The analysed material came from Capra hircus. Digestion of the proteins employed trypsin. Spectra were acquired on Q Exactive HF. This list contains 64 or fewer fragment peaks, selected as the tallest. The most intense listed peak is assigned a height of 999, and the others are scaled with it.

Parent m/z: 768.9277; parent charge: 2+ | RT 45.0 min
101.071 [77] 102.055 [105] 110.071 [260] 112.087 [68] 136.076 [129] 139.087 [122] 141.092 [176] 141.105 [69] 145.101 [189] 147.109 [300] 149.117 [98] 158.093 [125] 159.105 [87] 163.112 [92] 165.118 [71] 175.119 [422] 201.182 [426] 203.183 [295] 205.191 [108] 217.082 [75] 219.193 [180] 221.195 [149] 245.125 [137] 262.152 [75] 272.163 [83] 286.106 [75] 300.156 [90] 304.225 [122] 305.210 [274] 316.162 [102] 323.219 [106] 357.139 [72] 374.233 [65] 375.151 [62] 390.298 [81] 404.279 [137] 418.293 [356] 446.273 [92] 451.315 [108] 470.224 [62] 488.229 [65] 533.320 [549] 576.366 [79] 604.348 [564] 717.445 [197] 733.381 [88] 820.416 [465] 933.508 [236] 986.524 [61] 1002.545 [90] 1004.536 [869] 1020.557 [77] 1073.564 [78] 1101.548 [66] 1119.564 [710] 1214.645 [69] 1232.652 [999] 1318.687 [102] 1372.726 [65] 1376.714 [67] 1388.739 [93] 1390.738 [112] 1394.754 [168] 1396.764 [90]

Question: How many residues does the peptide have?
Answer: The peptide is 12 residues long.

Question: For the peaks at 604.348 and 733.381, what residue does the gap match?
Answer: The residue mass of glutamate (E) is 129.043, which matches the gap of 129.033.

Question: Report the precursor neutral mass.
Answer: 1535.841 Da = 2 × (m/z − 1.00728).

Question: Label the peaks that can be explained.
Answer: 175.119 is y1 | 262.152 is y2 | 446.273 is y4 | 604.348 is y6 | 733.381 is y7 | 820.416 is y8 | 1004.536 is y10 | 1119.564 is y11 | 418.293 is b1 | 533.320 is b2 | 717.445 is b4 | 933.508 is b6 | 1020.557 is b7 | 158.093 is y1-NH3 | 245.125 is y2-NH3 | 316.162 is y3-NH3 | 986.524 is y10-H2O | 1101.548 is y11-H2O | 1002.545 is b7-H2O | 1073.564 is b8-H2O | 390.298 is a1 | 576.366 is a3 | 217.082 is internal-SE | 272.163 is internal-AIS | 300.156 is internal-DAI | 375.151 is internal-SESA | 102.055 is Imm-E | 112.087 is Imm-R-NH3

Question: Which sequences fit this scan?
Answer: (+304.21)-IDAISESALASR (99%)

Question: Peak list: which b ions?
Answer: b1, b2, b4, b6 and b7.

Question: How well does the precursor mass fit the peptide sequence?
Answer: Compared with the calculated m/z (768.9304), the error amounts to -3.5 ppm.

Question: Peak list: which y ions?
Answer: y1, y2, y4, y6, y7, y8, y10 and y11.

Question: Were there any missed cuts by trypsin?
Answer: Zero missed sites.